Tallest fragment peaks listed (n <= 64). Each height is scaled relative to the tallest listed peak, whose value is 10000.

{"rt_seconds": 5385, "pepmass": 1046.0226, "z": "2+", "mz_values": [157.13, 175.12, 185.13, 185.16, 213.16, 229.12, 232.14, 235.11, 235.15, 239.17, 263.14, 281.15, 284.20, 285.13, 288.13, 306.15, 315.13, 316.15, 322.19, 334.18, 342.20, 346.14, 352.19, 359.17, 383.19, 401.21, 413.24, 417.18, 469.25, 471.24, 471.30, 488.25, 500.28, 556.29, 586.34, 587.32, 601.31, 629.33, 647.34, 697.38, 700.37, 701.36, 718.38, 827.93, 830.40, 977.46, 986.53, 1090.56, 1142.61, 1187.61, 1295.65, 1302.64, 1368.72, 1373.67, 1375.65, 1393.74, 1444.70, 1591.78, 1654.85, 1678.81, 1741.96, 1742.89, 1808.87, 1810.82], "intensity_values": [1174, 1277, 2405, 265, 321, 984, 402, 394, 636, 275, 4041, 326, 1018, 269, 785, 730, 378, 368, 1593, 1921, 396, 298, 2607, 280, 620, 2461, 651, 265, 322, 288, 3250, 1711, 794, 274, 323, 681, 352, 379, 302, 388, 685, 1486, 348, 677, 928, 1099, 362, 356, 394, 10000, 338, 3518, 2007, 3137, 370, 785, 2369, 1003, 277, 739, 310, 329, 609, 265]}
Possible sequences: {"ALVESFAADPLFENVSPER": "secure, 99%"}
Molecular formula: C94H143N23O31
Calculated monoisotopic mass: 2090.0320 Da
Precursor error: -0.7 ppm
Intensity explained: 62%
Bond coverage: 16 of 18
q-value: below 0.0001
Taxon: Myxococcus xanthus
Residues whose order the peaks leave open: A1-L2, P17-E18
Matched peaks:
157.13  a2
175.12  y1
185.13  b2
185.16  int(LV-CO)
213.16  int(LV)
229.12  int(VE)
235.11  int(SF)
284.20  b3
288.13  int(SFA-H2O)
306.15  int(SFA)
316.15  int(VES)
342.20  int(LVE)
401.21  y3
413.24  b4
488.25  y4
500.28  b5
587.32  y5
629.33  b6-H2O
647.34  b6
700.37  b7-H2O
701.36  y6
718.38  b7
830.40  y7
977.46  y8
1090.56  y9
1187.61  y10
1302.64  y11
1373.67  y12
1444.70  y13
1591.78  y14
1678.81  y15

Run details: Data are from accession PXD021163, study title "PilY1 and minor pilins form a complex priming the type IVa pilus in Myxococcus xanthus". The sample was obtained from Myxococcus xanthus DK 1622. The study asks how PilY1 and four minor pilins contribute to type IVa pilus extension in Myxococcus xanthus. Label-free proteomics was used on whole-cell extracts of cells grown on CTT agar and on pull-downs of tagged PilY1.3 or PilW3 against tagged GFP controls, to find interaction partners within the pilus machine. Sample details: strain: DK1622 derivative. Digested with trypsin. Spectra from Q Exactive.